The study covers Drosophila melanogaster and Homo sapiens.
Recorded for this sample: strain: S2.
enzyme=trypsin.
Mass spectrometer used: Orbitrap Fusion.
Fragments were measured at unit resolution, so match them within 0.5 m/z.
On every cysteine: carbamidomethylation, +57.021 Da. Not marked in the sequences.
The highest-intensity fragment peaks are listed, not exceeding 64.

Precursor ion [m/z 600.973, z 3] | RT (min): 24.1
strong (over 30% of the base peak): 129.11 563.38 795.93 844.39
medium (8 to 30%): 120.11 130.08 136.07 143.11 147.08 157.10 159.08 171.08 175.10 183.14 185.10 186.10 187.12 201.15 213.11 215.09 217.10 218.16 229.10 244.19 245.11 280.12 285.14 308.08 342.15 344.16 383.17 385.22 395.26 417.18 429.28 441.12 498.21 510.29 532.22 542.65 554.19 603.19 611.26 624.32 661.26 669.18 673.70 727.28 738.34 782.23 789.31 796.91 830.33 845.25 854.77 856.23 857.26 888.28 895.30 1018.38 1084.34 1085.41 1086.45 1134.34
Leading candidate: IPDEVIDMVKEDAQAK
Confidence: 0.99
Also possible: none
PTMs: none
Monoisotopic mass: 1799.8975 Da
Backbone bonds with an ion: 14 of 15
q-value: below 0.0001
Measured neutral mass: 1799.897 Da
Peaks accounted for:
129.11 → y1-H2O
147.08 → y1
183.14 → a2
218.16 → y2
308.08 → b3-H2O
395.26 → y7++
417.18 → y4
510.29 → y9++
532.22 → y5
554.19 → b5
563.38 → y15+++
624.32 → y11++
661.26 → y6
673.70 → y12++
738.34 → y13++
782.23 → b7
789.31 → y7
795.93 → y14++
844.39 → y15++
888.28 → y8
1134.34 → y10